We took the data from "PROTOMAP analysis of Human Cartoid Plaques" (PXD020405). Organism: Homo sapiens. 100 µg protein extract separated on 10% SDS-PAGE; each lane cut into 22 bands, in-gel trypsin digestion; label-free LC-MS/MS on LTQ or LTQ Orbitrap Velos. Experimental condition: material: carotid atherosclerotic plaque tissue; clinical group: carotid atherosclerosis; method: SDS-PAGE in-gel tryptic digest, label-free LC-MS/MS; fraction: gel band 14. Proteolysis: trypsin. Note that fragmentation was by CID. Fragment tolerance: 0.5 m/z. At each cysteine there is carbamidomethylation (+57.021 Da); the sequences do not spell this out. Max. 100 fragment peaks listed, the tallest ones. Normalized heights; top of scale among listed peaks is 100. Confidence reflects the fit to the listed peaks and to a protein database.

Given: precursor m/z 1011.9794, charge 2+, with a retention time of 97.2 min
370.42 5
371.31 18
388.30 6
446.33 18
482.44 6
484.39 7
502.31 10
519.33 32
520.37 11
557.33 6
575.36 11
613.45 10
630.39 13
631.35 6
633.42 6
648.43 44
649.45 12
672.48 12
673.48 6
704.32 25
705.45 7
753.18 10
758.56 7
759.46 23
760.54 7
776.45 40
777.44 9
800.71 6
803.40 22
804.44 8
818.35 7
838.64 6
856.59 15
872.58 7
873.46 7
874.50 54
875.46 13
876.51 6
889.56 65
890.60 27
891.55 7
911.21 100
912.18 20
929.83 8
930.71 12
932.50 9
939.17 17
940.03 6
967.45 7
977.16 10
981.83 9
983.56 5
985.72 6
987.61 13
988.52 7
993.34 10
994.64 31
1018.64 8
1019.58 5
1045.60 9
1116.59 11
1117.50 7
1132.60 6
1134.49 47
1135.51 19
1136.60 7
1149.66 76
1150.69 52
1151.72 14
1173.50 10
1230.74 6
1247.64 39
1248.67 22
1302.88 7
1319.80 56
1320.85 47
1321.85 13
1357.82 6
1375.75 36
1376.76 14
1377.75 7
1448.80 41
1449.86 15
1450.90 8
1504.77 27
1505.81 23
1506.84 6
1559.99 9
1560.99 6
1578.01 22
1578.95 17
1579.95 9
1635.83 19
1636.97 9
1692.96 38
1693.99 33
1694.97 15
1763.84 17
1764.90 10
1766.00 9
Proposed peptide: AMKDEEK[Acetyl]MELQEMQLK
Match confidence: 45%
Lower-ranked matches: AMKDEEK[Acetyl]MEIQEMQLK (45%)
Precursor neutral mass: 2021.944 Da
Annotation (top candidate): 911.21 [y14²⁺], 1149.66 [y9], 889.56 [y7], 1319.80 [y10], 874.50 [b7], 1150.69 [y9+i], 1134.49 [b9], 1320.85 [y10+i], 648.43 [y5], 1448.80 [y11], 776.45 [y6], 1247.64 [b10], 1692.96 [y13], 1375.75 [b11], 1693.99 [y13+i], 519.33 [y4], 890.60 [y7+i], 1504.77 [b12], 704.32 [b6], 759.46 [y6-NH3], 1505.81 [b12+i], 1248.67 [b10+i], 1635.83 [b13], 1135.51 [b9+i], 371.31 [y3-NH3], 446.33 [b4], 939.17 [b15²⁺], 1763.84 [b14], 856.59 [b7-H2O], 1449.86 [y11+i], 1376.76 [b11+i], 630.39 [y5-H2O], 875.46 [b7+i], 649.45 [y5+i], 575.36 [b5], 1116.59 [b9-H2O], 520.37 [y4+i], 502.31 [y4-NH3], 1764.90 [b14+i], 1636.97 [b13+i], 777.44 [y6+i], 1018.64 [y8], 872.58 [y7-NH3], 705.45 [b6+i], 760.54 [y6-NH3+i], 758.56 [y6-H2O], 1357.82 [b11-H2O], 1132.60 [y9-NH3], 388.30 [y3], 1230.74 [b10-NH3], 557.33 [b5-H2O], 1019.58 [y8+i], 370.42 [y3-H2O]